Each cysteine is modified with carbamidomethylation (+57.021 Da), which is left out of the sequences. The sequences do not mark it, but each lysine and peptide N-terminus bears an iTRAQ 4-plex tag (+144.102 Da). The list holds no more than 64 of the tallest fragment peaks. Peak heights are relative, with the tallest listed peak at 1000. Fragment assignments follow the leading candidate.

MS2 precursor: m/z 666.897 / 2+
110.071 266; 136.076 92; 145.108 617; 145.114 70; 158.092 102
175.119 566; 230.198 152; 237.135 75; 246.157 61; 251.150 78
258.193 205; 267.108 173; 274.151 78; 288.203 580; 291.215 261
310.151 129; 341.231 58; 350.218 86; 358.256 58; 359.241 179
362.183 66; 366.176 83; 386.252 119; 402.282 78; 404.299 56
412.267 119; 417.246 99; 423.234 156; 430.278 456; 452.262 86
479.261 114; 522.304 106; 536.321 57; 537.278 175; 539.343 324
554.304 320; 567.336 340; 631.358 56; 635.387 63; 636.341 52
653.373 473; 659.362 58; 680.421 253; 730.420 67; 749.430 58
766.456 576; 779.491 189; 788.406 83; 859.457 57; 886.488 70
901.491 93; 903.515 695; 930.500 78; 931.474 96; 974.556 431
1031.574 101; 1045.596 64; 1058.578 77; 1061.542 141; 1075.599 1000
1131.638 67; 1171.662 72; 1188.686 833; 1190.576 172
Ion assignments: y9 at 1075.60, y7 at 903.52, cleaved tag at 145.11, y2 at 288.20, y6 at 766.46, y1 at 175.12, y5 at 653.37, b3 at 430.28, y8 at 974.56, b4 at 567.34, a4 at 539.34, y4 at 554.30, immonium H at 110.07, b5 at 680.42, b1 at 258.19, b6 at 779.49, b2 at 359.24, y4-NH3 at 537.28, int HE at 267.11, int TAHL at 423.23, a1 at 230.20, int TAH at 310.15, b3-H2O at 412.27, int LVHE at 479.26, y1-NH3 at 158.09, y3 at 417.25, int HLV at 350.22, y7++ at 452.26, int VHE at 366.18, int HL at 251.15, a3 at 402.28, y9-NH3 at 1058.58, int VH at 237.14, y7-NH3 at 886.49, b8 at 1045.60, b2-H2O at 341.23, y6-NH3 at 749.43, y5-NH3 at 636.34
What it could be: {"ITAHLVHELR": 0.99}
PTMs: only the fixed ones; Formula: C57[13C]3H101N18[15N]O15; Calculated monoisotopic mass: 1331.7796 Da; Matched intensity: 76%; Cleavages seen: 9 of 9; Protein: 3-ketoacyl-CoA thiolase, mitochondrial (Acaa2, Q8BWT1); Location: 361-370; Observed mass: 1331.779 Da; Residues the ladder does not order: none

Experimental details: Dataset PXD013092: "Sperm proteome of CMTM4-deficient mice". Sample: Mus musculus. The sample: material: sperm; itraq mix: Cmtm4 knockout and wild type. Proteins were proteolysed with trypsin. MS instrument: Q Exactive.